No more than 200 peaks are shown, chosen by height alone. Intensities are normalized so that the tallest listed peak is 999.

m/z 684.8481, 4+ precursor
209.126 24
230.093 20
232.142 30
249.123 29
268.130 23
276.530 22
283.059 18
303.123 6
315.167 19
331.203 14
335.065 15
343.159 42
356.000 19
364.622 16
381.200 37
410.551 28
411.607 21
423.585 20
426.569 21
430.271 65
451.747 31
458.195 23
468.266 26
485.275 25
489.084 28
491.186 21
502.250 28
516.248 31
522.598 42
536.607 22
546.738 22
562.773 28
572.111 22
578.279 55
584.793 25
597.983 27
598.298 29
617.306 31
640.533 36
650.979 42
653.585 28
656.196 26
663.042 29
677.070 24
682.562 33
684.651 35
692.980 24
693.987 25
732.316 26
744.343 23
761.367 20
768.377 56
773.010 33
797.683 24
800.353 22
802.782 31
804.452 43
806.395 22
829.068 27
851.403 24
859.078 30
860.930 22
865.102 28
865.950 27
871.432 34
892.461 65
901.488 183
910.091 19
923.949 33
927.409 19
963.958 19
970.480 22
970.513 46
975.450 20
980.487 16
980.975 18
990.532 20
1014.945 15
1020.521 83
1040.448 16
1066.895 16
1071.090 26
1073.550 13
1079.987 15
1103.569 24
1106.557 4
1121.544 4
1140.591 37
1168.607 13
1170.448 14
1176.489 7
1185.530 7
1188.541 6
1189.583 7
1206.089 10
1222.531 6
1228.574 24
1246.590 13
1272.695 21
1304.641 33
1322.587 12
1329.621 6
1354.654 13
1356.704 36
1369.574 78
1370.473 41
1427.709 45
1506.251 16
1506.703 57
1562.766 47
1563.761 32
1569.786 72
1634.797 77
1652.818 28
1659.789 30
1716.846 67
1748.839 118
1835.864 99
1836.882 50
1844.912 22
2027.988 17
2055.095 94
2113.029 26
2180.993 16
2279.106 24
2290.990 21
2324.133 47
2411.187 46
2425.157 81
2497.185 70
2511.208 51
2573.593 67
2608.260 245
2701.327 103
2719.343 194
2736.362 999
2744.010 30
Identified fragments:
209.126	b2-NH3
232.142	y2
315.167	internal SNL
331.203	y3
381.200	b7-NH3++
430.271	y4
502.250	b9-NH3++
892.461	b8
901.488	y8
970.513	y9-H2O
1020.521	b9
1304.641	y24++
1569.786	y15
1634.797	b15
1716.846	y16
1748.839	b16
1835.864	b17
1836.882	b17 isotope
1844.912	y17
2511.208	y23
2608.260	y24
2736.362	precursor
Hits:
1) KPTSNLHNQFTTGHANSPC[Carbamidomethyl]TIVVGR	strong
Mods: carbamidomethylation on C19
Formula: C116H186N38O37S
Calculated mass: 2735.3562 Da
Protein: Proliferation marker protein Ki-67 (Mki67, E9PVX6)
Location: 637-661
Protein's organism: Mus musculus
Precursor neutral mass: 2735.363 Da

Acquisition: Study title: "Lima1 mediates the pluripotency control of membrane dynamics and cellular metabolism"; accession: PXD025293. Derived from Mus musculus. Proximity-biotinylated lysates (1 mg) digested with LysC/trypsin; biotinylated peptides enriched with anti-biotin antibody beads; C18 Stage tips; nanoElute C18 90 min gradient; timsTOF Pro positive mode PASEF. Recorded for this sample: treatment: proximity-dependent biotinylation of Lima1 interactors; extract: anti-biotin antibody enrichment of biotinylated peptides. Protease used: trypsin. Measurements were performed with timsTOF Pro as the instrument. Peaks come from MaxQuant's processed lists, in which most multiply charged fragments are given as 1+.